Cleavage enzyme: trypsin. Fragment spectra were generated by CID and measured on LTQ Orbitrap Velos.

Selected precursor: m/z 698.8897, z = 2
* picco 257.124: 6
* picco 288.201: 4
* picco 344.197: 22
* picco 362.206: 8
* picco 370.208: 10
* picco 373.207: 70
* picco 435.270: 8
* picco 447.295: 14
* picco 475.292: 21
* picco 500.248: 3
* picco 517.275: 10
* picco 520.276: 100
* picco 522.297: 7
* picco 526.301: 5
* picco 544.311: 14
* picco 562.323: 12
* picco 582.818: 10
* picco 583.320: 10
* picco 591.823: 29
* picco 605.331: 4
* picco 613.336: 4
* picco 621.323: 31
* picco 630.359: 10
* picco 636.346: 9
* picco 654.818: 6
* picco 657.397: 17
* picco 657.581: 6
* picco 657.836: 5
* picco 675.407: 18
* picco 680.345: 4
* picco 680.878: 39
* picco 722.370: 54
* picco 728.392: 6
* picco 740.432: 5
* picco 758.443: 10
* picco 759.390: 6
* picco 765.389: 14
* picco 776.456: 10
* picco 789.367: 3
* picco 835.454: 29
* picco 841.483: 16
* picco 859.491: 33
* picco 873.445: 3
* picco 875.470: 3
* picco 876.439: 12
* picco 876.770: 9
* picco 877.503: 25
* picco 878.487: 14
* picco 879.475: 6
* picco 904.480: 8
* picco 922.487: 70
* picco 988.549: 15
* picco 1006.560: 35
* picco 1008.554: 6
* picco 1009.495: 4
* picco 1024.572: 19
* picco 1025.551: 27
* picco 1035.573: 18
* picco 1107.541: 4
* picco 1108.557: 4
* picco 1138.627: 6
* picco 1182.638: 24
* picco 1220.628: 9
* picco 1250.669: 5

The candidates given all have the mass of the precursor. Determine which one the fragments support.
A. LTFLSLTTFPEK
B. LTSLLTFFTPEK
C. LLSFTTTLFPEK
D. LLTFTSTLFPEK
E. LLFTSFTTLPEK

A

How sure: 0.99
Matched peaks: b3-H2O 344.197; b3 362.206; y3 373.207; a4 447.295; b4 475.292; y4 520.276; b5-H2O 544.311; b5 562.323; y10-H2O 2+ 582.818; y10-H2O 2+ iso1 583.320; y10 2+ 591.823; y5 621.323; b6-H2O 657.397; b6 675.407; y6 722.370; b7-H2O 758.443; b7 776.456; y7 835.454; b8-H2O 859.491; b8 877.503; y8-H2O 904.480; y8 922.487; b9-H2O 1006.560; b9 1024.572; y9 1035.573; y10 1182.638; b11 1250.669